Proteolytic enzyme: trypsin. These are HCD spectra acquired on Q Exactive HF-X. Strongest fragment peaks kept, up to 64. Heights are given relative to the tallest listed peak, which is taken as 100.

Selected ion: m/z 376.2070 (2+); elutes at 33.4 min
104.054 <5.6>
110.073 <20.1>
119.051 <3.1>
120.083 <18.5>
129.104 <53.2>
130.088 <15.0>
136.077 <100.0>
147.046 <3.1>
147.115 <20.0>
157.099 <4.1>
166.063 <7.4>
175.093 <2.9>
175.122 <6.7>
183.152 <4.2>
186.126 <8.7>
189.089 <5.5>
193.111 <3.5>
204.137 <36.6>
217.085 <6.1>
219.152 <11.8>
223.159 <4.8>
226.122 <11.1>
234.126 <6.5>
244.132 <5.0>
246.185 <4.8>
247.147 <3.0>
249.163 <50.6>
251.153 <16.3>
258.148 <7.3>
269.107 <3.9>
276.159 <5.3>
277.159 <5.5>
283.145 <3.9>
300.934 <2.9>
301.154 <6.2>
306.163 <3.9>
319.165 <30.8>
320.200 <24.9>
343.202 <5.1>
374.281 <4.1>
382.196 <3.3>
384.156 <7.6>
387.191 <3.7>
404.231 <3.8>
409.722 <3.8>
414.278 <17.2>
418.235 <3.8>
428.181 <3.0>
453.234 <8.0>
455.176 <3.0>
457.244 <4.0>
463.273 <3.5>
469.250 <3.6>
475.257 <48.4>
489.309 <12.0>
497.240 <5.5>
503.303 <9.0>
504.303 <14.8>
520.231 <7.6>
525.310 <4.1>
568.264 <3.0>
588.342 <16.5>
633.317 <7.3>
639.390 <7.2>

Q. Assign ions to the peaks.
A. 147.115 y(1) +K, 204.137 y(2) +G, 319.165 y(3) +N(deam), 418.235 y(4) +V, 475.257 y(5) +G, 588.342 y(6) +L, 277.159 b(2) +YL, 129.104 y(1)-H2O, 130.088 y(1)-NH3, 186.126 y(2)-H2O, 301.154 y(3)-H2O, 249.163 a(2), 157.099 internal GV, 136.077 immonium Y

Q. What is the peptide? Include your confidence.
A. YLGVN(deam)GK
Confidence in the match: 99%

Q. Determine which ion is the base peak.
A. m/z 136.077, ion immonium Y, the immonium ion of tyrosine.